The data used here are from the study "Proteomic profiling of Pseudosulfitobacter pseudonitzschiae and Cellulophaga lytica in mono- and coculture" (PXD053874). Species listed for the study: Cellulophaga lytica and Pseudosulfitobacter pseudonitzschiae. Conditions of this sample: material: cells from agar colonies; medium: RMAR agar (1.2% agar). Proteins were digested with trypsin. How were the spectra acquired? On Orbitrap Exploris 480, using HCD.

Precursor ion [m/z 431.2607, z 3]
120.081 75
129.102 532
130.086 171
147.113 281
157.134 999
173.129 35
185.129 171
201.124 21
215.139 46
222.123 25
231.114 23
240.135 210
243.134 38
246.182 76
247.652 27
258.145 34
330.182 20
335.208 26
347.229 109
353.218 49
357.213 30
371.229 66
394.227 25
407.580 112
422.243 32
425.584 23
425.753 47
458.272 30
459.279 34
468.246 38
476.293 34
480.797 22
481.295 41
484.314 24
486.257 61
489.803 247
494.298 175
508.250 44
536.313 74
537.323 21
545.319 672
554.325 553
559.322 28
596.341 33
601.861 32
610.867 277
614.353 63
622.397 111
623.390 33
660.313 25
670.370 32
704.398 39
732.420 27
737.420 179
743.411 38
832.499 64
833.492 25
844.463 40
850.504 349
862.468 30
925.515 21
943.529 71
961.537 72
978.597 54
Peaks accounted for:
y1	147.113
y2	246.182
y3	347.229
y4	494.298
y4^2+	247.652
y5	622.397
y6	737.420
y7	850.504
y7^2+	425.753
y8	978.597
y8^2+	489.803
y9^2+	554.325
y10^2+	610.867
y10^3+	407.580
b2	185.129
y1-H2O	129.102
y1-NH3	130.086
y7-H2O	832.499
y8-H2O^2+	480.797
y8-NH3^2+	481.295
y9-H2O^2+	545.319
y10-H2O^2+	601.861
a2	157.134
p-NH3^3+	425.584
internal TV-CO	173.129
internal TV	201.124
internal IE-CO	215.139
internal EK-H2O	240.135
internal IE	243.134
internal EK	258.145
internal IEK-H2O	353.218
internal KLD	357.213
internal IEK	371.229
internal IEKL	484.314
internal EKLD	486.257
F immonium	120.081
Top hit: AIEKLDKFTVK, probability 0.99
PTMs: none
Calculated monoisotopic mass: 1290.7547 Da
Mass error: +4.3 ppm
Taxon: Cellulophaga lytica
Measured neutral mass: 1290.760 Da
Order not fixed by the main ion series: none